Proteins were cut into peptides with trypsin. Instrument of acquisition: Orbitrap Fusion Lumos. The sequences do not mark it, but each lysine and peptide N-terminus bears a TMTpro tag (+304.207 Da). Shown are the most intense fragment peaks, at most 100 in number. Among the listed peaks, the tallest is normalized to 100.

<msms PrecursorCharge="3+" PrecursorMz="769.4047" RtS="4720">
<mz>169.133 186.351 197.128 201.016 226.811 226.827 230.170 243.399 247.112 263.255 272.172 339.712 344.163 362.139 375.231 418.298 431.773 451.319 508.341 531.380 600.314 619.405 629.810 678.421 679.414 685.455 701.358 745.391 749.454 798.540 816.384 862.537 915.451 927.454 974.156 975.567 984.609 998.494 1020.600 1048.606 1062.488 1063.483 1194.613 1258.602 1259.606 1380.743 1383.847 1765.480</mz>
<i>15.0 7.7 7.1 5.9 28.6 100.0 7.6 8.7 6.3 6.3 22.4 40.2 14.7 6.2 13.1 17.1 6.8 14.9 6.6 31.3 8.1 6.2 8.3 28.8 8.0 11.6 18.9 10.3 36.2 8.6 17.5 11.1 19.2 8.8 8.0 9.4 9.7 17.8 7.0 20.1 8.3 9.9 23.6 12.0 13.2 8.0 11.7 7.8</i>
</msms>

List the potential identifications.
* LLM(ox)AIGEPVM(ox)VDTAQEPR, probability 99%

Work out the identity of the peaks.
[(272.172, "y2"), (344.163, "int(PVM(ox))"), (362.139, "int(M(ox)VD)"), (418.298, "b1"), (531.380, "b2"), (600.314, "y5"), (629.810, "y11^2+"), (678.421, "b3"), (685.455, "b4-CH4SO"), (701.358, "y6"), (749.454, "b4"), (798.540, "b5-CH4SO"), (816.384, "y7"), (862.537, "b5"), (915.451, "y8"), (984.609, "b7-CH4SO"), (998.494, "y9-CH4SO"), (1048.606, "b7"), (1062.488, "y9"), (1063.483, "y9 M+1"), (1194.613, "y11-CH4SO"), (1258.602, "y11"), (1259.606, "y11 M+1")]

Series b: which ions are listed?
b1, b2, b3, b4, b5 and b7.

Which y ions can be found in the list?
y2, y5, y6, y7, y8, y9 and y11.

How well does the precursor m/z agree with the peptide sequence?
The calculated value is m/z 769.4067, and the resulting error is -2.6 ppm.